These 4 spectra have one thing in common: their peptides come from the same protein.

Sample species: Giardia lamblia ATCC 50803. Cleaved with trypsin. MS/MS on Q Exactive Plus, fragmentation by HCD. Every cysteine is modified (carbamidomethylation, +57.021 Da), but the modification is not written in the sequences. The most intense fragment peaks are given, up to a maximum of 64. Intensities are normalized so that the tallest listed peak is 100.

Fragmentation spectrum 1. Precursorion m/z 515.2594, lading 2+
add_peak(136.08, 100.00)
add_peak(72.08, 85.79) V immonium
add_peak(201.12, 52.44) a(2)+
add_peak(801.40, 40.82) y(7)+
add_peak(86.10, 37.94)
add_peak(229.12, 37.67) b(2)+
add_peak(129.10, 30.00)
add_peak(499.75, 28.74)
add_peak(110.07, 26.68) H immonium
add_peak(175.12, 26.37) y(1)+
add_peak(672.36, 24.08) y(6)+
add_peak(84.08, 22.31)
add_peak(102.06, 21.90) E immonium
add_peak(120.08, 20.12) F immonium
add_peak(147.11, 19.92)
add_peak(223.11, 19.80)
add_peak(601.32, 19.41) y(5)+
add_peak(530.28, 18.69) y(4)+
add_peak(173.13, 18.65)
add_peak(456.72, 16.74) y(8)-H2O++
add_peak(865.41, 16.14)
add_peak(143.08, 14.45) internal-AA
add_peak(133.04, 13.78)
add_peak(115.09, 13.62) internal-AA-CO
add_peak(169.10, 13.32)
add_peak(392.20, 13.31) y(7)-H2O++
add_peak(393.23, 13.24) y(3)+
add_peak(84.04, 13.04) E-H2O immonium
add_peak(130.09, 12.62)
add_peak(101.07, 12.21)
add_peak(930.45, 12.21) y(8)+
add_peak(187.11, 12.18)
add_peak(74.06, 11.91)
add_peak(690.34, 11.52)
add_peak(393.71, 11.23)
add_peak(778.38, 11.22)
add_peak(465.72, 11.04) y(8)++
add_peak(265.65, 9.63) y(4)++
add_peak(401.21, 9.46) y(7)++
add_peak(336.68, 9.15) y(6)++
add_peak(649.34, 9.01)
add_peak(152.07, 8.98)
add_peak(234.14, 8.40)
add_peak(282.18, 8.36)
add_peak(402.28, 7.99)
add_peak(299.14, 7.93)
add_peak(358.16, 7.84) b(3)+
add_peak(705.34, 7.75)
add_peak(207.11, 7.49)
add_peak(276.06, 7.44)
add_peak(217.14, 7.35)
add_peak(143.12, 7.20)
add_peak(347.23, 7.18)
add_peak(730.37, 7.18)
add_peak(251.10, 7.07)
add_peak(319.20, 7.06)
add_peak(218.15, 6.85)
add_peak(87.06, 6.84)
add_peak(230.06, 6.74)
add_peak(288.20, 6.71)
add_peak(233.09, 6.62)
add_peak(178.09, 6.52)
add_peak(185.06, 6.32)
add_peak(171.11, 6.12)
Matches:
* VEEAAHAFR	very high, 99%
Likely co-fragmented peptide: YSEMQATAK (2+, m/z 514.74): y(1)+ 147.11, y(2)+ 218.15, b(2)+ 251.10, y(3)+ 319.20, y(6)+ 649.34, y(7)+ 778.38, y(8)+ 865.41

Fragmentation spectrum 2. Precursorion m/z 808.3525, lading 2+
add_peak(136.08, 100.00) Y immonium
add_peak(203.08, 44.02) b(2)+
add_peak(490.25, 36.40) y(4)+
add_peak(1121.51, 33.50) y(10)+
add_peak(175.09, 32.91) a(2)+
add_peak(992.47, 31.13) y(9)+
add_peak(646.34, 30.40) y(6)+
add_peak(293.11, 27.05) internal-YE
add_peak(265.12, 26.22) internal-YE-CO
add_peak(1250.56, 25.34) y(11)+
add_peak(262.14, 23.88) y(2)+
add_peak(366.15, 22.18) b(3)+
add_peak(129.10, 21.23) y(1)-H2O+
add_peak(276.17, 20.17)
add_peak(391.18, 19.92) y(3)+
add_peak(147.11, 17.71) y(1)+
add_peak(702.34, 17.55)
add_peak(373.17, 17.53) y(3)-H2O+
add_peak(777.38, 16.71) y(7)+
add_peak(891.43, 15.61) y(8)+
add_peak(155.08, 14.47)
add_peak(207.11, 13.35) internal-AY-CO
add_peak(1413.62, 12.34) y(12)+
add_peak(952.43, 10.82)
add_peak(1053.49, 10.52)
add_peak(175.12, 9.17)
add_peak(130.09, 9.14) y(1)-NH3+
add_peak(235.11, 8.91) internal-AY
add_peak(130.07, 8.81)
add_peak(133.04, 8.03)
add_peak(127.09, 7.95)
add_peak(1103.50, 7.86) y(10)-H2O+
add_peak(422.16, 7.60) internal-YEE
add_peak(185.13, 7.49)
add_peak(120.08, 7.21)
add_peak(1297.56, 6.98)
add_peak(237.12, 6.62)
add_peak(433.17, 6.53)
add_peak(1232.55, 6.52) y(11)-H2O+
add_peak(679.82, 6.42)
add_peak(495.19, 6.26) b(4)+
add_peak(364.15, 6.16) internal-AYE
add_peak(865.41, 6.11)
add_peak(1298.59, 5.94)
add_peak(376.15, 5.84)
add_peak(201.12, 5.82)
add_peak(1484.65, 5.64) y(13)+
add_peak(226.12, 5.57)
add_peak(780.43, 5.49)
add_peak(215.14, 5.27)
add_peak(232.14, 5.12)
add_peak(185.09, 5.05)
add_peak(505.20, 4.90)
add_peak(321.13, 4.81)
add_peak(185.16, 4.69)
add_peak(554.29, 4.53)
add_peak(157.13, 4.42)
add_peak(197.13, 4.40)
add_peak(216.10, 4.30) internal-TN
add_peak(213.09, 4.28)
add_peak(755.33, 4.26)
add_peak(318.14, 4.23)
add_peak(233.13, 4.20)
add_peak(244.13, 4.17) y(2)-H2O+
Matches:
* MAYEETNMGVVEDK	very high, 99%
Likely co-fragmented peptide: GPYDETSYPDVDTR (2+, m/z 807.85): b(2)+ 155.08, y(1)+ 175.12, y(2)+ 276.17, b(3)+ 318.14, b(4)+ 433.17, y(6)+ 702.34, y(7)+ 865.41, y(8)+ 952.43, y(9)+ 1053.49, y(11)+ 1297.56

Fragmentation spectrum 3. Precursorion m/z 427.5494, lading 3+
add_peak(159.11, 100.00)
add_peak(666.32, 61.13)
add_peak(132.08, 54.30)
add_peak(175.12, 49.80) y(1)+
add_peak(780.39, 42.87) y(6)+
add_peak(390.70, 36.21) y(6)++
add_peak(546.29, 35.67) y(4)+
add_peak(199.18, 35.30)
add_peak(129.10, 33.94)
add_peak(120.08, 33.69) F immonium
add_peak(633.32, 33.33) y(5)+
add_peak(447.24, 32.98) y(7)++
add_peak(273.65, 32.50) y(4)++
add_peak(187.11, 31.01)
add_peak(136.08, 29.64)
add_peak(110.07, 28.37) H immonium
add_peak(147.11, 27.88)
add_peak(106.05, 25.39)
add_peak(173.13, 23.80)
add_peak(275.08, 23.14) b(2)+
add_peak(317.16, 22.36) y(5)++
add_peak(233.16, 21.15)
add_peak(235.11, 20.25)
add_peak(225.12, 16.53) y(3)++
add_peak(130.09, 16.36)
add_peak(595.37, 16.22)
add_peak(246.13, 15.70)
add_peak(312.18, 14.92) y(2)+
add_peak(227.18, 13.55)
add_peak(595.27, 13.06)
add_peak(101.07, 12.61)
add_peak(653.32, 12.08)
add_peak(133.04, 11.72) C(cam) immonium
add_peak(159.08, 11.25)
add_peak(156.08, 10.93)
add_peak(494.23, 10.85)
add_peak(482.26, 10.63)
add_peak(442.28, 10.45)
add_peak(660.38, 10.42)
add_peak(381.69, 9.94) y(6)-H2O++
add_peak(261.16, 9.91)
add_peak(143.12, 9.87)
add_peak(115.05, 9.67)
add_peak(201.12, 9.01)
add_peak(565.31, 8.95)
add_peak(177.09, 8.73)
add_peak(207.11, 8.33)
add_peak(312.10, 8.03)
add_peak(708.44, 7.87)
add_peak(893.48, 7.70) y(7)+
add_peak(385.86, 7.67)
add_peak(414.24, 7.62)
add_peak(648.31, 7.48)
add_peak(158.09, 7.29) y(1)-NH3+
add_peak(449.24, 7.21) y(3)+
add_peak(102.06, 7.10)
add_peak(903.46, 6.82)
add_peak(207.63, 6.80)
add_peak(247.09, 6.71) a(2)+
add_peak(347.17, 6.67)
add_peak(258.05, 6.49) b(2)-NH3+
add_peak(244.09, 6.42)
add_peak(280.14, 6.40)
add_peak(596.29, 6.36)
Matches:
* NCIIFSPHHR	very high, 99%

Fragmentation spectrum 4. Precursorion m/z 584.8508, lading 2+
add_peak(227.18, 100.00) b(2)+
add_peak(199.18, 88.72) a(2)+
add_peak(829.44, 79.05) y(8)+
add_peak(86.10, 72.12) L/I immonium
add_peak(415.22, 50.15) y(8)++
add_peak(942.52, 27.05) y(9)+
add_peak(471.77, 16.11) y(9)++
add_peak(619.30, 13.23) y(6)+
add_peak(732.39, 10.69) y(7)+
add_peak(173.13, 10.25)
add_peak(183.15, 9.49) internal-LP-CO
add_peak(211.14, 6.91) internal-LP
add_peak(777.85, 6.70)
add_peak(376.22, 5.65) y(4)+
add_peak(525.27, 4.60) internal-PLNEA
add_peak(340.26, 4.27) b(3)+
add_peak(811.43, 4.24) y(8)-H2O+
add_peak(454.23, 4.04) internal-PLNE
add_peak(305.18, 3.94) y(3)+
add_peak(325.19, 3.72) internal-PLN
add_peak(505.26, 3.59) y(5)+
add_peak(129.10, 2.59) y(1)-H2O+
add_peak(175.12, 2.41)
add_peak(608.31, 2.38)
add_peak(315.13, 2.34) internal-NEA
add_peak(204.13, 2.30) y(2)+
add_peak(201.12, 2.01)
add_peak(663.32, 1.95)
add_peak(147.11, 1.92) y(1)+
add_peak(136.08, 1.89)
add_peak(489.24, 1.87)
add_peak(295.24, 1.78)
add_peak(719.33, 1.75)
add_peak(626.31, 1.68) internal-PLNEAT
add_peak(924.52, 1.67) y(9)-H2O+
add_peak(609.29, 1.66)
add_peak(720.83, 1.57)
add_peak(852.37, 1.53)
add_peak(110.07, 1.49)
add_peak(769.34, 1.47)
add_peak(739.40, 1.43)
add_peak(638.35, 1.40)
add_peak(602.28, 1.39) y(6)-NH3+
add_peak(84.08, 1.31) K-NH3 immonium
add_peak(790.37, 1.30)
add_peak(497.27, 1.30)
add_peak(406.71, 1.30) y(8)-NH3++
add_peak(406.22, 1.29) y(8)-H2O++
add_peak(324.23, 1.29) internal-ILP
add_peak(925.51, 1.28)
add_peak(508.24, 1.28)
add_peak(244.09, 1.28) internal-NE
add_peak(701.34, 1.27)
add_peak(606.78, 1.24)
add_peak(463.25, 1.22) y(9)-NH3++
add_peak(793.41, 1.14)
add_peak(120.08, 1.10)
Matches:
* LILPLNEATGK	very high, 99%

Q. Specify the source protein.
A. Aldehyde-alcohol dehydrogenase (GL50803_0093358, A8B3J7, Giardia intestinalis).

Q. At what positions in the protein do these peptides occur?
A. VEEAAHAFR (26-34), MAYEETNMGVVEDK (62-75), NCIIFSPHHR (142-151), LILPLNEATGK (296-306).

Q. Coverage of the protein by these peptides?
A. They cover 44 of 888 residues (5%).